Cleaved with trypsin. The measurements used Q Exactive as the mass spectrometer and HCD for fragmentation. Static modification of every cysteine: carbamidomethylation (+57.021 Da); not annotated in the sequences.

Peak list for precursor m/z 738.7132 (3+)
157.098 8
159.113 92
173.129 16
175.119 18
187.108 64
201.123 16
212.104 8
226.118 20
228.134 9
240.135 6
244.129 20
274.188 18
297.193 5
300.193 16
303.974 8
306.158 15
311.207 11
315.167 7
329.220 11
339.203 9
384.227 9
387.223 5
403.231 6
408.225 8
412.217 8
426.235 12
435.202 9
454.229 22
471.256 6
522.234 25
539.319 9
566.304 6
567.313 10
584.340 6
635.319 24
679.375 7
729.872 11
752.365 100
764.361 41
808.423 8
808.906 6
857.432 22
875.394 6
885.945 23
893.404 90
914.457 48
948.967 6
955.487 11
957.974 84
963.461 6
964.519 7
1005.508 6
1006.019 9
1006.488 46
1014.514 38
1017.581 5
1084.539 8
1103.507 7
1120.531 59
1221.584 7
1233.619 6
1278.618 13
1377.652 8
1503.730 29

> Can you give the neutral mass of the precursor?
It comes to 2213.118 Da, via (m/z − 1.00728) × 3.

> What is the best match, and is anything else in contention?
SVLSGGPLPQGHEFELYEVR
Estimated confidence: 99%

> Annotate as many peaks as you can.
175.119 y1+, 274.188 y2+, 403.231 y3+, 679.375 y5+, 808.423 y6+, 955.487 y7+, 1084.539 y8+, 1221.584 y9+, 1278.618 y10+, 1503.730 y12+, 752.365 y12++, 808.906 y13++, 857.432 y14++, 885.945 y15++, 914.457 y16++, 957.974 y17++, 1014.514 y18++, 187.108 b2+, 300.193 b3+, 387.223 b4+, 948.967 y17-H2O++, 1005.508 y18-H2O++, 426.235 b5-H2O+, 159.113 a2+, 173.129 internal-LS-CO, 201.123 internal-LS, 212.104 internal-GGP, 226.118 internal-PQ, 315.167 internal-LSGG, 339.203 internal-LPQ

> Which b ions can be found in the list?
b2, b3 and b4.

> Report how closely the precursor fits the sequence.
The mass error is +2.7 ppm, as the calculated m/z is 738.7112.

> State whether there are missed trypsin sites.
No site was missed.